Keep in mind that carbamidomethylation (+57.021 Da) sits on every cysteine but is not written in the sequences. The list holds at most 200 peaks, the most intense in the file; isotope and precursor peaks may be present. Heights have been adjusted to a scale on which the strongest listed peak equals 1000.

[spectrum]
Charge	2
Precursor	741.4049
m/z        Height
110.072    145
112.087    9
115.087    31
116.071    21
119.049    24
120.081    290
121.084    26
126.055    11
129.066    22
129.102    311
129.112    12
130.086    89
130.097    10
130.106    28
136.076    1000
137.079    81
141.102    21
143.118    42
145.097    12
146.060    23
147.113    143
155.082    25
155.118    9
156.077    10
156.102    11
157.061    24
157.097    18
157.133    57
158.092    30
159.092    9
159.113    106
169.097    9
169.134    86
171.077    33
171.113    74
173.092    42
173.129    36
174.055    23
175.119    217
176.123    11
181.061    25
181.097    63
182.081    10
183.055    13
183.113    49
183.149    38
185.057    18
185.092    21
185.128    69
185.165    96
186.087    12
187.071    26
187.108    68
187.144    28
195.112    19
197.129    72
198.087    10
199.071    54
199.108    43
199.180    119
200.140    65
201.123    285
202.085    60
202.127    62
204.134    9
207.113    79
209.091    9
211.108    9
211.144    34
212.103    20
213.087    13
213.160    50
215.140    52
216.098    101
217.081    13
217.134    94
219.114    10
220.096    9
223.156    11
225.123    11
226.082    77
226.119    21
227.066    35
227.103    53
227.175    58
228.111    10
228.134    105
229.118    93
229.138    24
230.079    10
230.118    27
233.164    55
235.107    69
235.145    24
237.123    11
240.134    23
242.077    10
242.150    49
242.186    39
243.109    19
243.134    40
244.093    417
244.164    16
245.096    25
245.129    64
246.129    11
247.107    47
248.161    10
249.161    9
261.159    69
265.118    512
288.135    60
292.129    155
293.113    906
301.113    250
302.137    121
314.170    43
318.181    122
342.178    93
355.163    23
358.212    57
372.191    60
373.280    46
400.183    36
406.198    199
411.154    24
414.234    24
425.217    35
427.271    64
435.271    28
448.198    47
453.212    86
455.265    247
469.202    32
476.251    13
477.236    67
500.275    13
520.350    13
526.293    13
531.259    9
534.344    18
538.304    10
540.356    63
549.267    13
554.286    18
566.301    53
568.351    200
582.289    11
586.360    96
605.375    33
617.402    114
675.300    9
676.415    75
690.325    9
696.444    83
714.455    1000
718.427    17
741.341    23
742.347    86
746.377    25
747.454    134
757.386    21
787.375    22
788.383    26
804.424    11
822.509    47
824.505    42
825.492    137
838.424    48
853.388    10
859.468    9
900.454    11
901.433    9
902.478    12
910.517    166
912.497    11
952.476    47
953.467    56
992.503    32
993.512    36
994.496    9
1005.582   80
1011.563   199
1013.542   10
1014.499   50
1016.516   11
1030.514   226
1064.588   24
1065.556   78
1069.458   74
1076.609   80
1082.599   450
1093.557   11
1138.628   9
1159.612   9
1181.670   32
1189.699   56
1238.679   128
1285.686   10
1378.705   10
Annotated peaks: 120.081 [immonium F], 121.084 [immonium F iso1], 129.102 [y1-18], 130.086 [y1-17], 136.076 [immonium Y], 137.079 [immonium Y iso1], 147.113 [y1], 242.186 [y2-18], 265.118 [a2], 293.113 [b2], 314.170 [int(ELA)], 342.178 [int(PPF)], 358.212 [int(PFL)], 373.280 [y3], 406.198 [b3], 455.265 [int(PPFL)], 476.251 [int(LAYQ)], 477.236 [b4], 520.350 [y4], 568.351 [int(PPFLI)], 617.402 [y5], 714.455 [y6], 825.492 [y7-17], 1005.582 [y8], 1076.609 [y9], 1189.699 [y10]
Interpretation: YELAYQPPFLIK
P(correct): 0.99
Chemical formula: C74H108N14O18
Precursor error: -0.9 ppm
Intensity explained: 41%
Cleavages seen: 8 of 11
From protein: Epoxide hydrolase (LOC118279351, A0A9R0DI75)
Protein positions: 401-412
Order not fixed by the main ion series: Y1-E2, Y5-Q6

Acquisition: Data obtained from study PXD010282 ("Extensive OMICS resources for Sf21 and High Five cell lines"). Organisms in this study: Spodoptera frugiperda and Trichoplusia ni. Proteogenomic resource study building genome assemblies and gene predictions for the insect cell lines Sf21 (Spodoptera frugiperda) and High Five (Trichoplusia ni). Deep proteomes of each cell line were acquired to validate predicted genes; there is no experimental treatment. Recorded for this sample: strain: Sf21; material: cells; extract: tryptic peptides, high pH reversed-phase prefractionated; method: MaxQuant Andromeda peak list, HCD FTMS. Digestion of the proteins employed trypsin. The peak lists were processed by MaxQuant, which moves fragments of known charge to their 1+ m/z.